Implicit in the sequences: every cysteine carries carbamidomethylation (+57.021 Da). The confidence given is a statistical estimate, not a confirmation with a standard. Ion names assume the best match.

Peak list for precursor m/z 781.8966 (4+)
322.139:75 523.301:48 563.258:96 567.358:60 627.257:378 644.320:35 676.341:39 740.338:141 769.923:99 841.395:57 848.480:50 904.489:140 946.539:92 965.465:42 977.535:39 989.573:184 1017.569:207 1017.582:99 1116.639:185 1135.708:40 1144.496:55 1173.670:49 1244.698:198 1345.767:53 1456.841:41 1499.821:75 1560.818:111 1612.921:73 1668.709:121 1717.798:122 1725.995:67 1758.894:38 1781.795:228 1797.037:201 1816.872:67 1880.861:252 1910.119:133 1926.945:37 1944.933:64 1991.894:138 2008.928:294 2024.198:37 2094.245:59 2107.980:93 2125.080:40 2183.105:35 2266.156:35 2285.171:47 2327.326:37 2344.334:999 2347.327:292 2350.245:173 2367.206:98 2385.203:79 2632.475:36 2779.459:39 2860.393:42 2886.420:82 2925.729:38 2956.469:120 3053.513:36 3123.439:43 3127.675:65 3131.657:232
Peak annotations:
- y5-CH4SO, 563.258
- y5, 627.257
- y6-CH4SO, 676.341
- y6, 740.338
- y7, 841.395
- b9, 904.489
- a10, 989.573
- b10, 1017.569
- b11, 1116.639
- y10, 1144.496
- b12, 1244.698
- b14, 1456.841
- y14, 1668.709
- y15-CH4SO, 1717.798
- y15, 1781.795
- y16-CH4SO, 1816.872
- y16, 1880.861
- y17-CH4SO, 1944.933
- y17-NH3, 1991.894
- y17, 2008.928
- y18, 2107.980
- b20, 2183.105
- b21-H2O, 2266.156
- b22-H2O, 2367.206
- b22, 2385.203
- y26, 2956.469
- y27, 3053.513
Plausible peptides:
  APVTLHLDGIVQVLNCHLSDTTIGM(ox)M(ox)TR, probability 90%
PTMs: oxidation on M25 and oxidation on M26
Chemical formula: C132H222N38O43S3
Calculated mass: 3123.5515 Da
Mass error: +1.8 ppm
Explained intensity: 48%
Bond coverage: 13 of 27
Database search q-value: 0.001
From protein: Protein VAC14 homolog (Vac14, Q80WQ2)
Location: 391-418
Neutral mass: 3123.557 Da
Order not fixed by the main ion series: V3-G9, N15-L18, S19-D20, G24-R28

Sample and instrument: Source species: Mus musculus. Recorded for this sample: treatment: proximity-dependent biotinylation of Lima1 interactors; extract: anti-biotin antibody enrichment of biotinylated peptides. Digestion protease: trypsin. The mass spectrometer used for acquisition was timsTOF Pro. Note that fragments of known charge are reported as if singly charged.